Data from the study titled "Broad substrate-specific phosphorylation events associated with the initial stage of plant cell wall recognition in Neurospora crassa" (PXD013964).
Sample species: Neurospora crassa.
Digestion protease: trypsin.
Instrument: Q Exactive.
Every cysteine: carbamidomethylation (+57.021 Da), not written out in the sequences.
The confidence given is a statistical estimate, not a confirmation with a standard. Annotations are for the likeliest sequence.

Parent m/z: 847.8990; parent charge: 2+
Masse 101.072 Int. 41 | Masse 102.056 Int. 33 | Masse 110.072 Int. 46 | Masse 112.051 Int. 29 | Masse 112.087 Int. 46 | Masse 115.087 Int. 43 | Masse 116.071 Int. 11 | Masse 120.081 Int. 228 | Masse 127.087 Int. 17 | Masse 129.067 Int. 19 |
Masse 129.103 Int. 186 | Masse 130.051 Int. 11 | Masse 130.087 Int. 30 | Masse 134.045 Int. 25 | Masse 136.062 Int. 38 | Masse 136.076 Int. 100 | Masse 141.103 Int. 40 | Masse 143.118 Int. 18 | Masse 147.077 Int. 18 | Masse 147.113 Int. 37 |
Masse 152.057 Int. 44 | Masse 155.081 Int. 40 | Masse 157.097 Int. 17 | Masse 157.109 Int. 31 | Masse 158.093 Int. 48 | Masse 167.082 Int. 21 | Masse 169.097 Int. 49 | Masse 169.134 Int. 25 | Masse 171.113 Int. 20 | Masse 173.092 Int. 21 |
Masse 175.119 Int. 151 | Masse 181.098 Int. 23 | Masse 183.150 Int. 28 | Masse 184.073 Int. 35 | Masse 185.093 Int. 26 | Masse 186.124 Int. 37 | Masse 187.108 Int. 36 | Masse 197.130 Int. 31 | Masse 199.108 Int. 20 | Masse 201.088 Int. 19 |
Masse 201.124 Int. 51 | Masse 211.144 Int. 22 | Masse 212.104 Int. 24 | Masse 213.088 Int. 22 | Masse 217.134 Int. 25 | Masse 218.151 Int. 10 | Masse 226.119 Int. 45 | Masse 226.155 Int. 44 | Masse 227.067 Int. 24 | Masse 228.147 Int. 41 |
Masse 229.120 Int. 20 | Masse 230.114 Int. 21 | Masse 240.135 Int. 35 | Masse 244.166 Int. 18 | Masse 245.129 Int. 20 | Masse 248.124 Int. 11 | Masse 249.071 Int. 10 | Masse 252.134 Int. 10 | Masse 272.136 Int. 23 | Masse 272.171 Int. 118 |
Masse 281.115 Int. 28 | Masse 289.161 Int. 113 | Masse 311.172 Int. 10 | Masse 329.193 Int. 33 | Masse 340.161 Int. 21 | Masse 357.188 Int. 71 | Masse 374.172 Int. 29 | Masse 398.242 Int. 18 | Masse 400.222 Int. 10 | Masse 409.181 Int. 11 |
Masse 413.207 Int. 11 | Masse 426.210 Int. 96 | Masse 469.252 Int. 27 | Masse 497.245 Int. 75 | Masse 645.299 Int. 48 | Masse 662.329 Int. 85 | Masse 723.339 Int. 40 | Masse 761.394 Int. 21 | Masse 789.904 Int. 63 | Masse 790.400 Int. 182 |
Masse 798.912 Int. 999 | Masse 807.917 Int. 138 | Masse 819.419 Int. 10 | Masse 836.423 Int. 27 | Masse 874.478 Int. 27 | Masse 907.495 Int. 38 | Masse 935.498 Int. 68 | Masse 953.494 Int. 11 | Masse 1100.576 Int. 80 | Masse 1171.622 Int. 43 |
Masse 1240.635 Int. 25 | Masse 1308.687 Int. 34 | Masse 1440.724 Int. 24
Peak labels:
175.119 y1+
289.161 y3+
662.329 y6+
761.394 y7+
874.478 y8+
1100.576 y10+
1171.622 y11+
228.147 b2+
357.188 b3+
157.109 y1-H2O+
158.093 y1-NH3+
272.136 y3-NH3+
645.299 y6-NH3+
1240.635 y12-H3PO4+
1440.724 y14-H3PO4+
340.161 b3-NH3+
426.210 b4-H3PO4+
497.245 b5-H3PO4+
723.339 b7-H3PO4+
836.423 b8-H3PO4+
935.498 b9-H3PO4+
329.193 a3+
798.912 precursor-H3PO4++
141.103 int(AP-CO)
169.097 int(AP)
169.134 int(VP-CO)
173.092 int(AE-CO)
197.130 int(VP)
201.088 int(AE)
217.134 int(PF-CO)
245.129 int(PF)
374.172 int(PFE)
102.056 Imm-E
112.087 Imm-R-NH3
120.081 Imm-F
Leading candidate: RAES(+79.97)APELVPFEGGR (99%)
Mods: phosphorylation on S4
Chemical formula: C70H112N21O26P
Mass error: +0.6 ppm
Intensity explained: 57%
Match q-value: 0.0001
Protein match: Cell wall proline rich protein (NCU02637, Q7SDA9)
Protein positions: 607-621
Species: Neurospora crassa
Measured neutral mass: 1693.783 Da
Residues the ladder does not order: R1-A2, P6-E7, P10-E12